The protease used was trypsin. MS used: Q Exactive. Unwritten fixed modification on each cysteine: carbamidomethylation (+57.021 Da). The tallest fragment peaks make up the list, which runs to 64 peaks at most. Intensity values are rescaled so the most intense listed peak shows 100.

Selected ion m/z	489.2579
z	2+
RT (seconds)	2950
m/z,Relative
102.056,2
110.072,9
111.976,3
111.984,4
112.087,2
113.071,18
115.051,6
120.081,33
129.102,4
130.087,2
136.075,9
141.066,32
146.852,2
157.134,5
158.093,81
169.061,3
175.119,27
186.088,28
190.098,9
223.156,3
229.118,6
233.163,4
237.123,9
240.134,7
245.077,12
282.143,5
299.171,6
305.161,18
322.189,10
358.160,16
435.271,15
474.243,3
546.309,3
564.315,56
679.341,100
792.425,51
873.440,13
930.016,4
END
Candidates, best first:
- NAIDEIFR | almost certain, 99%
Molecular formula: C43H68N12O14
Calculated monoisotopic mass: 976.4978 Da
Mass error: +3.5 ppm
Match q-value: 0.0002
Precursor neutral mass: 976.501 Da
Order taken from the database: N1-A2
Fragment matches:
102.06 immonium E
112.09 immonium R-NH3
120.08 immonium F
158.09 a2
169.06 b2-NH3
175.12 y1
186.09 b2
229.12 internal-ID
245.08 internal-DE
282.14 b3-NH3
299.17 b3
305.16 y2-NH3
322.19 y2
358.16 internal-IDE
435.27 y3
546.31 y4-H2O
564.32 y4
679.34 y5
792.43 y6